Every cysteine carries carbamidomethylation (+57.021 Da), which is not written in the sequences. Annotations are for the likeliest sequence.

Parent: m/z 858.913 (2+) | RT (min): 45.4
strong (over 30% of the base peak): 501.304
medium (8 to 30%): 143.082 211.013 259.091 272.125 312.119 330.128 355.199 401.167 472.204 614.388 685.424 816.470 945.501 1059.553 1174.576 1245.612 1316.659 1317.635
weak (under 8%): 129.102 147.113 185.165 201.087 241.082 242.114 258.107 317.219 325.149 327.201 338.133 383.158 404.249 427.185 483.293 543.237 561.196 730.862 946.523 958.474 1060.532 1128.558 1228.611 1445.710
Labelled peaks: y1-18 (129.102), b2 (143.082), y1 (147.113), AE internal (201.087), EE-18 internal (241.082), PSG internal (242.114), AAD internal (258.107), EE internal (259.091), b3 (272.125), AEE-18 internal (312.119), y3 (317.219), AEE internal (330.128), LPSG internal (355.199), b4-18 (383.158), b4 (401.167), y4 (404.249), b5 (472.204), y5-18 (483.293), y5 (501.304), b6 (543.237), y6 (614.388), y7 (685.424), y8 (816.470), y9 (945.501), y10 (1059.553), y11 (1174.576), y12 (1245.612), y13 (1316.659), y14 (1445.710)
Proposed sequence: AAEEAADNEMALPSGIK - 0.99
Modified residues: none
Chemical formula: C71H117N19O28S
Theoretical neutral mass: 1715.8036 Da
Bond coverage: 14 of 16
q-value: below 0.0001
Protein: HTH merR-type domain-containing protein (BruAb1_0794, Q57DX2)
Residues whose order the peaks leave open: G15-I16

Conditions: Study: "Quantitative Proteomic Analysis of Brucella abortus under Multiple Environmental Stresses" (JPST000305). The sample was sourced from Brucella abortus. Sample conditions: strain: 104-M; material: cells. The digestion used trypsin. Spectra from Q Exactive.